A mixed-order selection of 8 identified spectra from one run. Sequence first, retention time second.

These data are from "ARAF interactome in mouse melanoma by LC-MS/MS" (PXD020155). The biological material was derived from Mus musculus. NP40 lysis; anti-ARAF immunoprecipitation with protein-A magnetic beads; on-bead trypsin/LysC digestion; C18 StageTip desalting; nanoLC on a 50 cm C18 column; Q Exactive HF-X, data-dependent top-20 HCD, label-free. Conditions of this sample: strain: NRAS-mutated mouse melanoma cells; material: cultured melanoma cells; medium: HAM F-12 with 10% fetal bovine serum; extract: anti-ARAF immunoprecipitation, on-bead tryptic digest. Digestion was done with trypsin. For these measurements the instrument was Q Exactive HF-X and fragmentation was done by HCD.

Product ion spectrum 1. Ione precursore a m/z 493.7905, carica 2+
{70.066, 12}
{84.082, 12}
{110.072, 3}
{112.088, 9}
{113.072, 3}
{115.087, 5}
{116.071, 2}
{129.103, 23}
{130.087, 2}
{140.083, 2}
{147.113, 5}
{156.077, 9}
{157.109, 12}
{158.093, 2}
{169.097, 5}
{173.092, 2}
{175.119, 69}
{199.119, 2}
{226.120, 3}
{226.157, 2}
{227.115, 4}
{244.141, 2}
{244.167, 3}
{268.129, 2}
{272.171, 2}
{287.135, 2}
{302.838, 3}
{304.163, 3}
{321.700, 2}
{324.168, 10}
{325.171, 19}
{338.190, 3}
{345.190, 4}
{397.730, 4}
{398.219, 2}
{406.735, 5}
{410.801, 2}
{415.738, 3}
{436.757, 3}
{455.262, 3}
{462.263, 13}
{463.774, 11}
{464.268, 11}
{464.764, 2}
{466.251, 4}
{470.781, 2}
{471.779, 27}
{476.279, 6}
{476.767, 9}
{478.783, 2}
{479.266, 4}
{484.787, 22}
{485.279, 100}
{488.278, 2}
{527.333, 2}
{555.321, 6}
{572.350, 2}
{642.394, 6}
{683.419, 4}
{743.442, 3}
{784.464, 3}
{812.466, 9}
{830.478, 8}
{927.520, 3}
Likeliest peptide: RSTPLKER
Reliability: high, 99%
Assigned peaks: 70.066 P immonium, 84.082 K-NH3 immonium, 112.088 R-NH3 immonium, 157.109 y1-H2O, 158.093 y1-NH3, 175.119 y1, 227.115 b2-NH3, 244.141 b2, 287.135 y2-NH3, 304.163 y2, 321.700 y5++, 345.190 b3, 397.730 b7-H2O++, 398.219 b7-NH3++, 406.735 b7++, 415.738 y7++, 484.787 p-H2O++, 485.279 p-NH3++, 527.333 y4-H2O, 555.321 b5, 642.394 y5, 683.419 b6, 743.442 y6, 784.464 a7, 812.466 b7, 830.478 y7
Elution time: 16.0 minutes

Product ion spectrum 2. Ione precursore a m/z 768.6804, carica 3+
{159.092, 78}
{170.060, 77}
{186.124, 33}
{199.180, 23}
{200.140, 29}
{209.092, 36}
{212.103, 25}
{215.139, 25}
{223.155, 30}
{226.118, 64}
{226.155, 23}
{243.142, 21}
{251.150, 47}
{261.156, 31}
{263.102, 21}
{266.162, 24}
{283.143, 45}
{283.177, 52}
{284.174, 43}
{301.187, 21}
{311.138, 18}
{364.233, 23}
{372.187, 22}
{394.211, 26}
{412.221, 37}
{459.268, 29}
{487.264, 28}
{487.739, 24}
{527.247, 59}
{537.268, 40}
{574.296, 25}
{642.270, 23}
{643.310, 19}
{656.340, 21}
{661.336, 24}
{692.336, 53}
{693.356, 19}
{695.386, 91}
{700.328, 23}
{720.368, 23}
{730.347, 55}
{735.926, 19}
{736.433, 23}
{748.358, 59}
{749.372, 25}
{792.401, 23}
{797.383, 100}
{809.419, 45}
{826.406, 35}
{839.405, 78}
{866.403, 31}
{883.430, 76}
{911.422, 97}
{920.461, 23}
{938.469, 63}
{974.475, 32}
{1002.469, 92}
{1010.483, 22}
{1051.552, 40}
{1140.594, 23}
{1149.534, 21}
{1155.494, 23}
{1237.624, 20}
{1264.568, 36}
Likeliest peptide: SGYRIDFYFDENPYFENK
Reliability: high, 99%
Assigned peaks: 261.156 y2, 372.187 y3-H2O, 537.268 y4, 692.336 b6, 700.328 y5, 797.383 y6, 839.405 b7, 911.422 y7, 974.475 a8, 1002.469 b8, 1149.534 b9, 1155.494 y9, 1264.568 b10
Elution time: 79.1 minutes

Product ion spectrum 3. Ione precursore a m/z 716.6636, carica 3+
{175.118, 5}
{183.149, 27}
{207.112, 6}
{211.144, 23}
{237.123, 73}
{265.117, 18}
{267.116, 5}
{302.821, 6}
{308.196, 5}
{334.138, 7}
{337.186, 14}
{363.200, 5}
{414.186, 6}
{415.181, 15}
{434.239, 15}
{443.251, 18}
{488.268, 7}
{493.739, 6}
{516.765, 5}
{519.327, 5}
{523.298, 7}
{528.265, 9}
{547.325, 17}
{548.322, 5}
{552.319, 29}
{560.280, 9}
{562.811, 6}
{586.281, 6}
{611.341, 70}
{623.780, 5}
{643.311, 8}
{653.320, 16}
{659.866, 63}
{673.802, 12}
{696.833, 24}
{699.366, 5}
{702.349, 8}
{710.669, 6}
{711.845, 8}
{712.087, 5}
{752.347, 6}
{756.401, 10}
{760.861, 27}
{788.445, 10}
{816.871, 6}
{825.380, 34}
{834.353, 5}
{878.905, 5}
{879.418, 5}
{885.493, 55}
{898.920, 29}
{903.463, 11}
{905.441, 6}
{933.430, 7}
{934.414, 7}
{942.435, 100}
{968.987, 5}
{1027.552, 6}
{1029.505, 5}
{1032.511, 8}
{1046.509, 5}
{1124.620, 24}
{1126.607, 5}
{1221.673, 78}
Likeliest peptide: TYSFEQSWSSSRPASQSGR
Reliability: high, 99%
Assigned peaks: 175.118 y1, 237.123 a2, 265.117 b2, 334.138 b3-H2O, 516.765 y10++, 560.280 y11++, 653.320 y12++, 696.833 y13++, 702.349 y7, 710.669 p-H2O+++, 752.347 y14-NH3++, 760.861 y14++, 816.871 y15-NH3++, 825.380 y15++, 898.920 y16++, 933.430 y17-H2O++, 942.435 y17++, 1032.511 y10
Looks chimeric with: LPPPAAPPPAPPPGR [z=2] - 211.144 b2, 308.196 b3, 523.298 y5, 547.325 b6, 885.493 y9, 1124.620 y12, 1221.673 y13
Elution time: 45.2 minutes

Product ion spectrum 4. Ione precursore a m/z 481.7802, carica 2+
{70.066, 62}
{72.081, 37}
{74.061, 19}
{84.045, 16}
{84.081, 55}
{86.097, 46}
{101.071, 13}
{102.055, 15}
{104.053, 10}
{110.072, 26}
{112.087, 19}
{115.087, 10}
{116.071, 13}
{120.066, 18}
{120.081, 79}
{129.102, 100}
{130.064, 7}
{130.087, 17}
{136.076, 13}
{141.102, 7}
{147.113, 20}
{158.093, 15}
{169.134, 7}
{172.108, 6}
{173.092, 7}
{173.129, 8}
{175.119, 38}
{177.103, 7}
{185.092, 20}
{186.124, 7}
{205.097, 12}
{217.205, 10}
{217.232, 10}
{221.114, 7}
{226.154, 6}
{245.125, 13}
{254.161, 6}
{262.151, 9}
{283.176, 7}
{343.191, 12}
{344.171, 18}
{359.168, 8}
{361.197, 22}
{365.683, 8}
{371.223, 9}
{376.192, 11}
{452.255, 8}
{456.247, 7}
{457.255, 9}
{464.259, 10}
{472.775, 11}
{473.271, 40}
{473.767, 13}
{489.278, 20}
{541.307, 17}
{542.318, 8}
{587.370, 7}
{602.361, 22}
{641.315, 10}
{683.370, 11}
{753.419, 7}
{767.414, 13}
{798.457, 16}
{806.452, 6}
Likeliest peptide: FGRIINSR
Reliability: high, 99%
Assigned peaks: 86.097 L/I immonium, 112.087 R-NH3 immonium, 120.081 F immonium, 158.093 y1-NH3, 175.119 y1, 177.103 a2, 205.097 b2, 245.125 y2-NH3, 262.151 y2, 343.191 b3-H2O, 344.171 b3-NH3, 359.168 y3-NH3, 361.197 b3, 371.223 y6-NH3++, 376.192 y3, 457.255 b4-NH3, 472.775 p-H2O++, 473.271 p-NH3++, 489.278 y4, 587.370 b5, 602.361 y5, 798.457 y7-NH3
Elution time: 26.5 minutes

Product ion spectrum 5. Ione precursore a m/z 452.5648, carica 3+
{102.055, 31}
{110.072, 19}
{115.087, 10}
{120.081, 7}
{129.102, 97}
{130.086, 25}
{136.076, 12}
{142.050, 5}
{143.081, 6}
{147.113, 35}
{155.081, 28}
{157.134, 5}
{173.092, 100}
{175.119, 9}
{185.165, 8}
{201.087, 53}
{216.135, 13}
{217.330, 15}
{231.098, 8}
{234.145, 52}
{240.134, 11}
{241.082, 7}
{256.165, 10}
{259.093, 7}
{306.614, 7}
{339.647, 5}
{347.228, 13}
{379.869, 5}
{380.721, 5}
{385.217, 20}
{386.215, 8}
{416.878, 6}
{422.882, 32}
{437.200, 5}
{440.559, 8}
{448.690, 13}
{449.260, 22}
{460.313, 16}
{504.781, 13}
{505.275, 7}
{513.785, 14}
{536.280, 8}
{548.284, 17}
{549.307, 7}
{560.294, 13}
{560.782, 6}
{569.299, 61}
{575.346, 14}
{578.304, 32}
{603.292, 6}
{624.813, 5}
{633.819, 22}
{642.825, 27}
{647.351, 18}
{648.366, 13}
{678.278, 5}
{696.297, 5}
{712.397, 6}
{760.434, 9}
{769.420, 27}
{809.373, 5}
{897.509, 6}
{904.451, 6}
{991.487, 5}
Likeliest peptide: AEEEKGHDLLSK
Reliability: high, 99%
Assigned peaks: 102.055 E immonium, 110.072 H immonium, 129.102 y1-H2O, 130.086 y1-NH3, 147.113 y1, 173.092 a2, 201.087 b2, 216.135 y2-H2O, 231.098 internal EE-CO, 234.145 y2, 241.082 internal EE-H2O, 259.093 internal EE, 347.228 y3, 385.217 y7++, 448.690 b8++, 449.260 y8++, 460.313 y4, 504.781 y9-H2O++, 505.275 y9-NH3++, 513.785 y9++, 569.299 y10-H2O++, 575.346 y5, 578.304 y10++, 633.819 y11-H2O++, 642.825 y11++, 712.397 y6, 769.420 y7, 897.509 y8
Looks chimeric with: AAIVYHTK [z=2] - 143.081 b2, 256.165 b3, 548.284 y4, 647.351 y5, 760.434 y6
Elution time: 21.6 minutes

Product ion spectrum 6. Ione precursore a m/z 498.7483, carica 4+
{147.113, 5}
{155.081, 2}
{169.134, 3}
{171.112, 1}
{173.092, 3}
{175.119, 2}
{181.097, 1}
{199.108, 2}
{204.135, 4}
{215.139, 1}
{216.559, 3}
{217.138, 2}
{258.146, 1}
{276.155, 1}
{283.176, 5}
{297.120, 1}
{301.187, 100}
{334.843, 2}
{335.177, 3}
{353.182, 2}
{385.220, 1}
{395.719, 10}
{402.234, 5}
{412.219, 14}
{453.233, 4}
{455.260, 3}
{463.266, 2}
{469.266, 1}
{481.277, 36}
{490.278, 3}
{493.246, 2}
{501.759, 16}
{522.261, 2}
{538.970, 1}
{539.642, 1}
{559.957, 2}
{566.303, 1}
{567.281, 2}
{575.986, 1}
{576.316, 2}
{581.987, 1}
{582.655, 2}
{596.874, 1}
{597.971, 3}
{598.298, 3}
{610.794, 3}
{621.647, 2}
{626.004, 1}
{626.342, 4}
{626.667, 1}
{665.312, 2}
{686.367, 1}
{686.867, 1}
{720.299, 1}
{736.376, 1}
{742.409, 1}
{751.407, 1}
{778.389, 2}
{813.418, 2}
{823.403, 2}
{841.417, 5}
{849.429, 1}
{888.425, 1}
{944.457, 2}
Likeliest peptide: EANIRSTSMPDSGRPAFR
Reliability: high, 99%
Assigned peaks: 173.092 a2, 175.119 y1, 297.120 b3-H2O, 334.843 y9+++, 395.719 y7++, 453.233 y8++, 490.278 y4, 493.246 y9-NH3++, 501.759 y9++, 522.261 y14+++, 559.957 y15+++, 566.303 b5-H2O, 567.281 y10++, 597.971 y16+++, 610.794 y11++, 621.647 y17+++, 686.367 y6-NH3, 841.417 b8-H2O, 888.425 y8-NH3
Elution time: 35.5 minutes

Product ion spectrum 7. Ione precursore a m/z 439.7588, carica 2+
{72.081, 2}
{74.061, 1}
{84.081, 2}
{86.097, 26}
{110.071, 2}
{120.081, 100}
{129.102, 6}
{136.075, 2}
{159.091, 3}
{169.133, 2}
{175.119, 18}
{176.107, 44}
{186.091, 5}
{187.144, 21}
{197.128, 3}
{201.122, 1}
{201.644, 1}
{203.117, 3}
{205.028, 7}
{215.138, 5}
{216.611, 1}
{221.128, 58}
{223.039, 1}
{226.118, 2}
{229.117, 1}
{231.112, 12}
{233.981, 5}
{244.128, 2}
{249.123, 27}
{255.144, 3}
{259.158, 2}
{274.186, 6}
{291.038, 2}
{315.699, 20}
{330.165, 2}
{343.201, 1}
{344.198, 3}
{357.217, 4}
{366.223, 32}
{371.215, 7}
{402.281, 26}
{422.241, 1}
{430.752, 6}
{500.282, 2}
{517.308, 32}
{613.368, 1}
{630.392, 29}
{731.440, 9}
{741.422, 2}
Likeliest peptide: FTIDKVR
Reliability: high, 99%
Assigned peaks: 72.081 V immonium, 74.061 T immonium, 84.081 K-NH3 immonium, 86.097 L/I immonium, 120.081 F immonium, 175.119 y1, 187.144 internal TI-CO, 197.128 internal TI-H2O, 201.122 internal ID-CO, 215.138 internal TI, 221.128 a2, 229.117 internal ID, 231.112 b2-H2O, 244.128 internal DK, 249.123 b2, 259.158 y4++, 274.186 y2, 315.699 y5++, 330.165 internal TID, 344.198 b3-H2O, 357.217 y6-H2O++, 366.223 y6++, 402.281 y3, 430.752 p-H2O++, 500.282 y4-NH3, 517.308 y4, 613.368 y5-NH3, 630.392 y5, 731.440 y6
Elution time: 30.8 minutes

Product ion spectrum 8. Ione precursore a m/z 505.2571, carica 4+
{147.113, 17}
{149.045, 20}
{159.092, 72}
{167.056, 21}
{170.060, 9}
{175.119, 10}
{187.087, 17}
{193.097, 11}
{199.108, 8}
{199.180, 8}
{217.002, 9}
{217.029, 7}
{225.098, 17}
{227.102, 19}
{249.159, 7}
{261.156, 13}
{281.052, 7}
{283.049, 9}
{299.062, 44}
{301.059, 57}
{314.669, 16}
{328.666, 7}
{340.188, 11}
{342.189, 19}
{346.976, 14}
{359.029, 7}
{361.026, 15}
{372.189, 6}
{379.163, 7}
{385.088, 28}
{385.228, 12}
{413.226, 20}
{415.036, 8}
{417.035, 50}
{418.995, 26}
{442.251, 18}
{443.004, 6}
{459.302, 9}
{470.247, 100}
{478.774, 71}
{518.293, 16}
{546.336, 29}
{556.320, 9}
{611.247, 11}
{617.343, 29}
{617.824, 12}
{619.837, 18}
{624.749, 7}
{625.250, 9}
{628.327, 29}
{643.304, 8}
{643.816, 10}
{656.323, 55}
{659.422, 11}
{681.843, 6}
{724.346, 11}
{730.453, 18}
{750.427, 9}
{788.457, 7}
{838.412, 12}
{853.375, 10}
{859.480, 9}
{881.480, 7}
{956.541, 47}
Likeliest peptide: RGQAGWEGGYPEIVKENK
Reliability: high, 99%
Assigned peaks: 147.113 y1, 159.092 W immonium, 187.087 y3-NH3++, 199.108 internal PE-CO, 227.102 internal PE, 261.156 y2, 328.666 b6++, 340.188 internal PEI, 342.189 b3, 372.189 y3-H2O, 385.228 a4, 413.226 b4, 442.251 a5, 470.247 b5, 478.774 y8++, 518.293 y4, 628.327 a6, 656.323 b6, 681.843 y12++, 730.453 y6, 859.480 y7, 956.541 y8
Elution time: 41.6 minutes